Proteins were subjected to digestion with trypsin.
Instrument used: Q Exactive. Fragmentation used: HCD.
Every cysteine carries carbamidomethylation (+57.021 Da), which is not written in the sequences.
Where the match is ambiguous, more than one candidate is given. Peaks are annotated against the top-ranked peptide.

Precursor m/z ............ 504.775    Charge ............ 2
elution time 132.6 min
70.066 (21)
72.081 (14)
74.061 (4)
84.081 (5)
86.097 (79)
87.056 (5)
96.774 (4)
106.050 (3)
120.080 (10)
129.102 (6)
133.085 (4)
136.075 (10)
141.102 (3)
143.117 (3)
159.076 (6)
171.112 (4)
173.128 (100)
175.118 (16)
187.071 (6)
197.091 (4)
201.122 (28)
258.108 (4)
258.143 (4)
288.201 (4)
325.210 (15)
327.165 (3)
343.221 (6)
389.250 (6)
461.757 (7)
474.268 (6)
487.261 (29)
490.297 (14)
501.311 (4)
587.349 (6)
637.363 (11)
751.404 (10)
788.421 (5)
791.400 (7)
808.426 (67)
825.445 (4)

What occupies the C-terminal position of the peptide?
R, that is, arginine.

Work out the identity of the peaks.
175.12 = y1, 288.20 = y2, 389.25 = y3, 490.30 = y4, 637.36 = y5, 751.40 = y6, 808.43 = y7, 201.12 = b2, 258.14 = b3, 791.40 = y7-NH3, 173.13 = a2, 143.12 = internal LG-CO, 171.11 = internal LG, 74.06 = immonium T, 86.10 = immonium L/I, 87.06 = immonium N, 120.08 = immonium F

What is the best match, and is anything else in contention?
- SLGNFTTIR	99%

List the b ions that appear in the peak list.
b2 and b3.

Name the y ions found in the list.
y1, y2, y3, y4, y5, y6 and y7.